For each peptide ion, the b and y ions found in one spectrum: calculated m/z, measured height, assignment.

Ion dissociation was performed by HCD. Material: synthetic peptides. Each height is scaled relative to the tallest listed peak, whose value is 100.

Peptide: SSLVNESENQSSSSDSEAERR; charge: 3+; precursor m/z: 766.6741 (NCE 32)
175.071   4% <b2>
175.119   5% <y1>
288.155   17% <b3>
331.220   4% <y2>
387.224   5% <b4>
531.300   1% <y4>
562.252   2% <y10++>
605.768   6% <y11++>
630.309   2% <b6>
669.798   5% <y12++>
726.819   13% <y13++>
747.374   11% <y6>
791.340   11% <y14++>
834.856   51% <y15++>
899.378   25% <y16++>
949.433   2% <y8>
956.399   100% <y17++>
1005.933   42% <y18++>
1062.475   6% <y19++>
1088.485   2% <b10>

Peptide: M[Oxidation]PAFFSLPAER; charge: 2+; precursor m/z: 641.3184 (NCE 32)
175.119   19% <y1>
245.095   50% <b2>
304.162   1% <y2>
316.133   30% <b3>
375.199   2% <y3>
463.201   9% <b4>
472.251   57% <y4>
567.801   8% <y10++>
585.336   18% <y5>
610.269   3% <b5>
672.367   76% <y6>
819.436   93% <y7>
966.504   100% <y8>
1037.542   49% <y9>
1134.594   22% <y10>

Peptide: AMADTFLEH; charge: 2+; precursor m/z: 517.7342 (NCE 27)
156.077   72% <y1>
203.085   39% <b2>
274.122   5% <b3>
285.119   10% <y2>
389.149   2% <b4>
398.203   7% <y3>
482.216   5% <y8++>
545.272   9% <y4>
646.320   17% <y5>
761.346   28% <y6>
832.384   100% <y7>
963.424   3% <y8>

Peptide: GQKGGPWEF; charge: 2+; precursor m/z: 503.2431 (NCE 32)
166.086   100% <y1>
186.087   19% <b2>
263.143   2% <b6++>
295.129   4% <y2>
314.182   2% <b3>
356.182   4% <b7++>
371.204   5% <b4>
420.704   7% <b8++>
428.225   12% <b5>
481.208   3% <y3>
525.278   7% <b6>
578.261   4% <y4>
635.282   2% <y5>
711.357   46% <b7>
820.399   30% <y7>
840.400   26% <b8>

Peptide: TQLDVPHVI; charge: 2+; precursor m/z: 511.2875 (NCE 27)
132.102   7% <y1>
230.114   100% <b2>
231.170   5% <y2>
343.198   8% <b3>
368.229   5% <y3>
396.206   13% <b7++>
445.740   3% <b8++>
458.225   4% <b4>
465.282   62% <y4>
564.350   17% <y5>
679.377   30% <y6>
791.405   3% <b7>
792.461   86% <y7>

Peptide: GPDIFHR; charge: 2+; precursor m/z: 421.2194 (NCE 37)
155.081   53% <b2>
175.119   98% <y1>
270.108   90% <b3>
286.669   1% <y4++>
312.178   38% <y2>
344.182   1% <y5++>
383.193   1% <b4>
392.709   6% <y6++>
459.246   98% <y3>
530.261   2% <b5>
572.330   76% <y4>
687.357   100% <y5>
784.410   1% <y6>

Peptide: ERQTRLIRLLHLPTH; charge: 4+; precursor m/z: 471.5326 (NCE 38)
156.077   100% <y1>
257.124   9% <y2>
286.151   2% <b2>
302.664   1% <y5++>
336.183   4% <b5++>
351.881   4% <b8+++>
354.177   12% <y3>
427.270   3% <b10+++>
449.267   2% <b7++>
472.956   32% <b11+++>
490.640   2% <y12+++>
510.651   17% <b12+++>
527.317   2% <b8++>
543.002   10% <b13+++>
576.685   6% <b14+++>
583.859   1% <b9++>
640.401   4% <b10++>
708.931   11% <b11++>
765.473   4% <b12++>

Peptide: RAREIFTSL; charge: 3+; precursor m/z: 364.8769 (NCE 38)
132.102   56% <y1>
192.627   19% <b3++>
219.134   10% <y2>
228.146   6% <b2>
257.148   100% <b4++>
313.690   32% <b5++>
384.247   4% <b3>
387.224   12% <b6++>
437.748   3% <b7++>
513.289   4% <b4>
626.373   5% <b5>
773.442   3% <b6>
874.489   3% <b7>

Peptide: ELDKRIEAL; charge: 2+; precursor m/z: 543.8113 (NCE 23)
132.102   16% <y1>
203.139   22% <y2>
243.134   27% <b2>
332.182   6% <y3>
358.161   21% <b3>
365.235   38% <y6++>
422.748   40% <y7++>
442.745   65% <b7++>
478.264   100% <b8++>
479.290   56% <y8++>
601.367   22% <y5>
642.357   13% <b5>
729.462   52% <y6>
755.441   11% <b6>
844.489   60% <y7>
884.484   17% <b7>
955.521   10% <b8>

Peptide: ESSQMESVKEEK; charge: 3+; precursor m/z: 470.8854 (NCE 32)
147.113   35% <y1>
217.082   15% <b2>
267.150   6% <y4++>
276.155   49% <y2>
316.684   6% <y5++>
360.200   34% <y6++>
405.198   22% <y3>
424.722   26% <y7++>
490.242   100% <y8++>
533.293   46% <y4>
554.271   11% <y9++>
597.787   23% <y10++>
632.361   18% <y5>
641.303   12% <y11++>
719.393   72% <y6>
848.436   46% <y7>
979.477   32% <y8>

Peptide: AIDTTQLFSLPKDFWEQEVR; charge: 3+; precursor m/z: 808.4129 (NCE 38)
175.119   19% <y1>
185.128   40% <b2>
202.119   1% <y3++>
274.187   32% <y2>
300.155   17% <b3>
401.203   5% <b4>
403.230   6% <y3>
497.243   2% <y7++>
531.289   29% <y4>
618.804   8% <y9++>
630.309   2% <b6>
660.331   19% <y5>
667.330   32% <y10++>
723.872   4% <y11++>
767.388   3% <y12++>
840.923   6% <y13++>
846.410   23% <y6>
897.465   4% <y14++>
993.479   52% <y7>
1012.018   2% <y16++>
1108.506   32% <y8>
1120.055   2% <y18++>
1236.601   9% <y9>
1333.654   100% <y10>
1446.738   9% <y11>
1533.770   16% <y12>
1680.838   8% <y13>

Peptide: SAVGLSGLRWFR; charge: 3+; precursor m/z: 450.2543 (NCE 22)
159.076   22% <b2>
258.145   5% <b3>
417.740   1% <y6++>
461.256   7% <y7++>
517.798   9% <y8++>
546.309   100% <y9++>
595.843   97% <y10++>
631.362   5% <y11++>

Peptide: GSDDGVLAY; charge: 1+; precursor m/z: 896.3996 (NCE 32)
145.061   20% <b2>
182.081   30% <y1>
253.118   32% <y2>
260.088   27% <b3>
366.202   11% <y3>
375.115   100% <b4>
432.136   57% <b5>
531.205   89% <b6>
644.289   23% <b7>
715.326   14% <b8>